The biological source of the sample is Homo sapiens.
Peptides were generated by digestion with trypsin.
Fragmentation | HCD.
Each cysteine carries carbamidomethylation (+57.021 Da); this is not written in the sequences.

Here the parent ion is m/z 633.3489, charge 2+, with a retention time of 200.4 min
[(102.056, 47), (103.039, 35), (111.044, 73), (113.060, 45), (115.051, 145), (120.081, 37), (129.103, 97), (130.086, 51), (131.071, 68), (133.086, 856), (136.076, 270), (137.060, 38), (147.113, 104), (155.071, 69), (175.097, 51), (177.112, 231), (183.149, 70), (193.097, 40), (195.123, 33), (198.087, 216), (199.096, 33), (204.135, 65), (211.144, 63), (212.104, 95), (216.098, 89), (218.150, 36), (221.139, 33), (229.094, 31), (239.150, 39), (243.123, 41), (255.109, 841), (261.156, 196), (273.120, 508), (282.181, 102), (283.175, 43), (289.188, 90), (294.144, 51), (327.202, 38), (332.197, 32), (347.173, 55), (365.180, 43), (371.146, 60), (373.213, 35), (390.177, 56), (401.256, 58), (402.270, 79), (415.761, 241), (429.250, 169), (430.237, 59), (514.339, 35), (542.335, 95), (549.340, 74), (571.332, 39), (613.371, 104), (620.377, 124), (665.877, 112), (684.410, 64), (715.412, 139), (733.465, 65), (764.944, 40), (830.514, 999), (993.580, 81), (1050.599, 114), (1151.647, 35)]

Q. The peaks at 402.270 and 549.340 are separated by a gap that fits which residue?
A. The spacing of 147.070 matches phenylalanine (F), whose residue mass is 147.068.

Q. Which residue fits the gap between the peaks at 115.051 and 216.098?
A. The peaks are 101.047 apart, matching threonine (T) with residue mass 101.048.

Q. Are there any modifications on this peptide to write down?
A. Yes, it has carbamylation on the N-terminus.

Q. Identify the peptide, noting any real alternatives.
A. (carb)-ATGYPLAFIAAK
Certainty: confident
Not ruled out: n/a

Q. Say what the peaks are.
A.
ion	m/z
b1+	115.051
imm. F	120.081
y1-H2O+	129.103
y1-NH3+	130.086
imm. Y	136.076
y1+	147.113
int(PL-CO)	183.149
b2-H2O+	198.087
int(PL)	211.144
b2+	216.098
y2+	218.150
b3-H2O+	255.109
b3+	273.120
int(PLA)	282.181
y3+	289.188
int(LAF)	332.197
y4+	402.270
y8++	415.761
int(PLAF)	429.250
int(PLAFI)	542.335
y5+	549.340
int(PLAFIA)	613.371
y6+	620.377
y7+	733.465
y8+	830.514
y9+	993.580
y10+	1050.599
y11+	1151.647

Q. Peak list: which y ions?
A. y1, y2, y3, y4, y5, y6, y7, y8, y9, y10 and y11.

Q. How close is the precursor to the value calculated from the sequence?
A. By calculation the m/z is 633.3481, which means an error of +1.3 ppm.